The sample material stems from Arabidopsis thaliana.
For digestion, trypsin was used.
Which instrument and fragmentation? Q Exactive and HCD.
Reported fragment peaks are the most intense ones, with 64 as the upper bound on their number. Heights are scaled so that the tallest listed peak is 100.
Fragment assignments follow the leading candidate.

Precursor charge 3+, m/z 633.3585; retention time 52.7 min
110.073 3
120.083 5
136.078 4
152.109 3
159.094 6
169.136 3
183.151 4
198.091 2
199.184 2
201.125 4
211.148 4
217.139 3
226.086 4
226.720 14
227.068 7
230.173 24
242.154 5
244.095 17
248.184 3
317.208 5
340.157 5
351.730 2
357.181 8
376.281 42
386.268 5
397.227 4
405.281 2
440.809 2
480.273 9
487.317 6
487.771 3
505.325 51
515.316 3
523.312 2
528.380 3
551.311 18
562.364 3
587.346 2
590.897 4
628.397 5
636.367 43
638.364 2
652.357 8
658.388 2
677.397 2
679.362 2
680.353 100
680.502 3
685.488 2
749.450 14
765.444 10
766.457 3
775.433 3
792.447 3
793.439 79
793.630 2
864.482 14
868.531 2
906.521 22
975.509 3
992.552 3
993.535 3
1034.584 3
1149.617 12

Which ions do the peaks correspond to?
mz,ion
376.281,y1+ +K[TMT6plex]
505.325,y2+ +E
636.367,y3+ +M
749.450,y4+ +L
864.482,y5+ +D
317.208,b1+ +[TMT6plex]-S
480.273,b2+ +Y
551.311,b3+ +A
680.353,b4+ +E
793.439,b5+ +L
906.521,b6+ +L
1034.584,b7+ +Q
1149.617,b8+ +D
487.317,y2-H2O+
975.509,y6-NH3+
487.771,y6-H2O++
775.433,b5-H2O+
523.312,a3+
652.357,a4+
765.444,a5+
242.154,int(LQ)
244.095,int(QD)
357.181,int(LQD)
136.078,immonium Y
230.173,cleaved tag
766.457,a5+ M+1

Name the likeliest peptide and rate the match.
[TMT6plex]-SYAELLQDLMEK[TMT6plex], probability 0.99

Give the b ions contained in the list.
b1, b2, b3, b4, b5, b6, b7 and b8.

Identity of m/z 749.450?
m/z 749.450: y4+, the last 4 residues (LMEK), charge 1+.